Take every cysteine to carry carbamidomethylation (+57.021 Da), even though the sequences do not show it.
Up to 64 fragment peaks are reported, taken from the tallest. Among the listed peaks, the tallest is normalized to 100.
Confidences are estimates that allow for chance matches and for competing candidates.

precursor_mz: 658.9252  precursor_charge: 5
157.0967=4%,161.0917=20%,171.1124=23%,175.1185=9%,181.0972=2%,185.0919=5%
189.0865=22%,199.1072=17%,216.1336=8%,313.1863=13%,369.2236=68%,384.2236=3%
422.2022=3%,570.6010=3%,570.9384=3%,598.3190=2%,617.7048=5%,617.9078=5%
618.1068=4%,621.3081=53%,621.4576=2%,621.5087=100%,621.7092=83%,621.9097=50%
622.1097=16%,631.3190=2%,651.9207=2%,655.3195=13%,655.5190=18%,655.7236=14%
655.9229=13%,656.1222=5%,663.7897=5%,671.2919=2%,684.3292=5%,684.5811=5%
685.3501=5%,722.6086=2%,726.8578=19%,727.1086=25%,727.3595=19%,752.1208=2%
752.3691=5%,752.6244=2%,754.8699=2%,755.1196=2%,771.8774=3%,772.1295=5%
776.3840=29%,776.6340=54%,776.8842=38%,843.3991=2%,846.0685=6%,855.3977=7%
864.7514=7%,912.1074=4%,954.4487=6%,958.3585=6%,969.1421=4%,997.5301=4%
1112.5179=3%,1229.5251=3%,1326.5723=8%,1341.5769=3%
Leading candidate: STPTPSKPSSTPSKPTPGTKPPECPDFDPPR, probable, 90%
Precursor mass error: -0.9 ppm; Bonds covered: 10 of 30; Measured neutral mass: 3289.590 Da; Stretches of unproven order: S1-T2, P3-K7, P8-K14, P15-T16, P17-K20, P22-C24, P25-D26, F27-D28
Assigned peaks: 161.0917 [a2] | 175.1185 [y1] | 189.0865 [b2] | 313.1863 [internal PSK] | 369.2236 [y3] | 384.2236 [internal PGTK] | 422.2022 [y7^2] | 570.6010 [y15^3] | 570.9384 [y15^3 M+1] | 621.3081 [y29^5] | 621.5087 [y29^5 M+1] | 621.7092 [y29^5 M+2] | 621.9097 [y29^5 M+3] | 631.3190 [y5] | 655.3195 [p-H2O^5] | 655.5190 [p-NH3^5] | 655.7236 [p-NH3^5 M+1] | 655.9229 [p-NH3^5 M+2] | 656.1222 [p-NH3^5 M+3] | 663.7897 [y11^2] | 843.3991 [y7] | 855.3977 [y15^2] | 864.7514 [y24^3] | 954.4487 [y17^2] | 1229.5251 [y10] | 1326.5723 [y11]

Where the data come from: The proteins were cleaved with trypsin. Precursor fragmentation: HCD.